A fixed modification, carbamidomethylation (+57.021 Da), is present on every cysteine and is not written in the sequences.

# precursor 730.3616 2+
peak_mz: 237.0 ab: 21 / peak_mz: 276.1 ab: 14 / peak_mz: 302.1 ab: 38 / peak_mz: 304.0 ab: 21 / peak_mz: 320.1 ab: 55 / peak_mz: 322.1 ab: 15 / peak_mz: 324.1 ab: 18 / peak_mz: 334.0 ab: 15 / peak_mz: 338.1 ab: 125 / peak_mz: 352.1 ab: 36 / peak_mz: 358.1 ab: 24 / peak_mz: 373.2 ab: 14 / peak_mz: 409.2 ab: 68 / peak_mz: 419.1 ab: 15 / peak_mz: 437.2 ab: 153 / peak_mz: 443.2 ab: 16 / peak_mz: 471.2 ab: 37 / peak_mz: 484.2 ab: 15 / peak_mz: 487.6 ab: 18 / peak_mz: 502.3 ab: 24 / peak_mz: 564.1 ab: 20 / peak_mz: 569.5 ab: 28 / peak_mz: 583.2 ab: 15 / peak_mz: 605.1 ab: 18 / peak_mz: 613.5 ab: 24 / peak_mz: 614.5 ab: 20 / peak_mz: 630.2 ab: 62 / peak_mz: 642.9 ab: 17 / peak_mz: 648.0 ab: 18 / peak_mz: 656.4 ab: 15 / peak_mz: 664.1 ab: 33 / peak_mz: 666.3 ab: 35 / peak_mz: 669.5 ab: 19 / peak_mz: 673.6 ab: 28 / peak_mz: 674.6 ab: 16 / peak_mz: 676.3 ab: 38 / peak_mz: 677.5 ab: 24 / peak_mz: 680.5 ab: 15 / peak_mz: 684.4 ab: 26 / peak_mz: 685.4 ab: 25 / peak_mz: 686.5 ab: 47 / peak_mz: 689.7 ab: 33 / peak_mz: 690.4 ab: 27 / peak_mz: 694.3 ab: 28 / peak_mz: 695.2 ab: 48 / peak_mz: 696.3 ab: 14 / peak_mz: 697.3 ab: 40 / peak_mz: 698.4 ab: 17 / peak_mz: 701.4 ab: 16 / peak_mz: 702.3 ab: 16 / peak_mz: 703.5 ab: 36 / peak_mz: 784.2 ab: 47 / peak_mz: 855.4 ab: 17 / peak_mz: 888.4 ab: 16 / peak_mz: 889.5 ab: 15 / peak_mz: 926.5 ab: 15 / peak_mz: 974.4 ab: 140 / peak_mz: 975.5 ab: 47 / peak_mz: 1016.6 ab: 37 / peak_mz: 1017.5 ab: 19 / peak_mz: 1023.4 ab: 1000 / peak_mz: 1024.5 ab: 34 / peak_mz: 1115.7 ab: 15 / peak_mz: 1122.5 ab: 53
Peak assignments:
- y5, 697.3
- y6, 784.2
- y9, 1023.4
- y10, 1122.5
- y11²⁺, 630.2
- b3, 338.1
- b4, 437.2
- b7, 676.3
- b3-H2O, 320.1
- a4, 409.2
- y5 iso1, 698.4
- y9 iso1, 1024.5
Candidates:
  ISHVPAASFQSCR (almost certain, 99%)
PTMs: only the fixed ones; Molecular formula: C62H98N20O19S; Precursor mass error: +3.3 ppm; Cleavages seen: 5 of 12; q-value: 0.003; Species: Mus musculus; Precursor neutral mass: 1458.709 Da

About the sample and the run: Species in the dataset: Mus musculus and Rattus norvegicus. Conditions of this sample: material: brain membrane fraction; treatment: affinity purification with anti-NRX1-3; method: Orbitrap Elite, CID top10. Enzymatic digestion was performed using trypsin. Fragmented by CID. Fragment masses are of low resolution, good to about 0.5 m/z.